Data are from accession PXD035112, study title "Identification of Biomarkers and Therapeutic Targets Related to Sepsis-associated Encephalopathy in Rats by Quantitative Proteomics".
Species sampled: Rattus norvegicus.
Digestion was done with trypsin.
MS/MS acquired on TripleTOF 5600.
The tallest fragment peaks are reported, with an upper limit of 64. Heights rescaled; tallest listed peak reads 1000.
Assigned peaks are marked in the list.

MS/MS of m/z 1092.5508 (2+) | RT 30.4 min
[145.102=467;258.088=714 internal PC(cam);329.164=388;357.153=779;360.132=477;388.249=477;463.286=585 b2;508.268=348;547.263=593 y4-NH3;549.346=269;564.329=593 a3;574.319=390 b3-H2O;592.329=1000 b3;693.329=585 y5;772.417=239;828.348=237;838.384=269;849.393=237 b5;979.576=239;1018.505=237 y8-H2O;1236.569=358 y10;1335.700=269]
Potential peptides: {"(itraq8)-TGEPC(cam)VAELTEENFQR": 0.90}
Molecular formula: C85[13C]7H146N25[15N]O33S
Bond coverage: 5 of 15
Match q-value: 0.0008
Source protein: ELKS/Rab6-interacting/CAST family member 1 (Erc1, Q811U3)
Location: 254-269
Taxon: Rattus norvegicus